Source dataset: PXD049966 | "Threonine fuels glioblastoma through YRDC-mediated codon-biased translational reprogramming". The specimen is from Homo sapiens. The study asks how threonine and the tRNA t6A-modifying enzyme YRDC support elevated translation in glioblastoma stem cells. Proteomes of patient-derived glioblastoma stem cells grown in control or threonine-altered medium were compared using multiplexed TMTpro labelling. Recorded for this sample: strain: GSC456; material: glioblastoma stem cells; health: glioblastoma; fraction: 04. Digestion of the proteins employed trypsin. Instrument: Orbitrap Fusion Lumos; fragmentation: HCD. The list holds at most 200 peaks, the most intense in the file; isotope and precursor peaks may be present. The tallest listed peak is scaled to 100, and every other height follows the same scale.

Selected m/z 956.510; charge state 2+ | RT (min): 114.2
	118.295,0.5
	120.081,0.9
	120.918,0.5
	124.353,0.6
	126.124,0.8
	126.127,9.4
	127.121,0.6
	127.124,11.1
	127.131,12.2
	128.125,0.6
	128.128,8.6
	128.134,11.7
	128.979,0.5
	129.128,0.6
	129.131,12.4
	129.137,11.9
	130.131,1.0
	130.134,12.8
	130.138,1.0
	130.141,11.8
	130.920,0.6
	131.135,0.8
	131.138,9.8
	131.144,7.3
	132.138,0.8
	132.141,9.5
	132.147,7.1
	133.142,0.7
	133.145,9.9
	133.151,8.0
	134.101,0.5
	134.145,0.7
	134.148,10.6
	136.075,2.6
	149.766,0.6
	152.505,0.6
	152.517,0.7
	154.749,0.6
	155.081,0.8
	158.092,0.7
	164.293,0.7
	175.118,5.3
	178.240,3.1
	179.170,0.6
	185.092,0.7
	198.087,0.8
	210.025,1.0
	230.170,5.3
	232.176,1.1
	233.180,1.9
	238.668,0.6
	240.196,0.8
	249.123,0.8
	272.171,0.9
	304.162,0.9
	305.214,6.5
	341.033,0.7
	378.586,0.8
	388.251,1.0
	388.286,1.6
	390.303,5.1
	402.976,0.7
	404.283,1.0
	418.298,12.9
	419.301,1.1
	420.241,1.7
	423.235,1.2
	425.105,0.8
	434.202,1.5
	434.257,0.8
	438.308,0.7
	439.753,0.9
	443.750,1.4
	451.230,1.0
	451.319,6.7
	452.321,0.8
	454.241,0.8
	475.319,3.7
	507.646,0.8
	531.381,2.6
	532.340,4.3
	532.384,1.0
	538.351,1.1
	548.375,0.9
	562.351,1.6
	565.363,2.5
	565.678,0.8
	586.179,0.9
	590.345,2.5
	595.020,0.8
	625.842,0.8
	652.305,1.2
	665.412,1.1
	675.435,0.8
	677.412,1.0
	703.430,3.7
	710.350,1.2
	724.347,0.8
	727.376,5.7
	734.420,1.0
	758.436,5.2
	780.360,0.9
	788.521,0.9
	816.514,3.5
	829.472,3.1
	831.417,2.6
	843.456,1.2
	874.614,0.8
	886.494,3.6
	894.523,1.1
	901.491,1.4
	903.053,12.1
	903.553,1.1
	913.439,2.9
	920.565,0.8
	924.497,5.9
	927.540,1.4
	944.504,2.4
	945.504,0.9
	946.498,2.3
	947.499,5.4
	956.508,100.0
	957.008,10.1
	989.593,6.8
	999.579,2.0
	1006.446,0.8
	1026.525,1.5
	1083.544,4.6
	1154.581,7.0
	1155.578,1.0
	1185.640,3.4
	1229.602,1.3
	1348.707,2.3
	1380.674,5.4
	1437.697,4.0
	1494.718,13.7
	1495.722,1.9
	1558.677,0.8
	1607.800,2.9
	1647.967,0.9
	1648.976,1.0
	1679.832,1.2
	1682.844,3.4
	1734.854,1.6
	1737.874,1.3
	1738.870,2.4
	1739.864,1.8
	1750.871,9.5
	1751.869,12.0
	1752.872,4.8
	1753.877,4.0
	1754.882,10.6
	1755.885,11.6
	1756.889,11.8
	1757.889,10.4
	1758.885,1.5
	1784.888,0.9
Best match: (+304.21)-LGGPEAGLGEYLFER (near certain)
Formula: C81[13C]7H135N19[15N]2O26; Theoretical neutral mass: 1911.0063 Da; Matched intensity: 65%; Bonds covered: 12 of 14; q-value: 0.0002; Source protein: Ferritin light chain (FTL, P02792); Position in protein: 155-169; Organism: Homo sapiens; Order not shown by the fragments: P4-E5, G9-E10
Identified fragments:
m/z 120.081: imm F
m/z 126.124: reporter ion
m/z 126.127: reporter ion
m/z 127.121: reporter ion
m/z 127.124: reporter ion
m/z 127.131: reporter ion
m/z 128.125: reporter ion
m/z 128.128: reporter ion
m/z 128.134: reporter ion
m/z 129.128: reporter ion
m/z 129.131: reporter ion
m/z 129.137: reporter ion
m/z 130.131: reporter ion
m/z 130.134: reporter ion
m/z 130.138: reporter ion
m/z 130.141: reporter ion
m/z 131.135: reporter ion
m/z 131.138: reporter ion
m/z 131.144: reporter ion
m/z 132.138: reporter ion
m/z 132.141: reporter ion
m/z 132.147: reporter ion
m/z 133.142: reporter ion
m/z 133.145: reporter ion
m/z 133.151: reporter ion
m/z 134.145: reporter ion
m/z 134.148: reporter ion
m/z 136.075: imm Y
m/z 155.081: GP internal
m/z 158.092: y1-NH3
m/z 175.118: y1
m/z 304.162: y2
m/z 305.214: cleaved tag
m/z 390.303: a1
m/z 418.298: b1
m/z 419.301: b1 iso1
m/z 434.202: y3-NH3
m/z 451.230: y3
m/z 475.319: b2
m/z 532.340: b3
m/z 710.350: y5-NH3
m/z 727.376: y5
m/z 758.436: b5
m/z 829.472: b6
m/z 886.494: b7
m/z 913.439: y7
m/z 947.499: parent-H2O++
m/z 956.508: parent++
m/z 957.008: parent++ iso1
m/z 999.579: b8
m/z 1026.525: y8
m/z 1083.544: y9
m/z 1154.581: y10
m/z 1155.578: y10 iso1
m/z 1185.640: b10
m/z 1348.707: b11
m/z 1380.674: y12
m/z 1437.697: y13
m/z 1494.718: y14
m/z 1495.722: y14 iso1
Apparently also in the isolation window: (+304.21)-YSEFLPSM(+15.99)QSAQGLITQVDK(+304.21) (3+, m/z 956.18): y1 451.319, y3 665.412, b4 831.417, y5 894.523, b5 944.504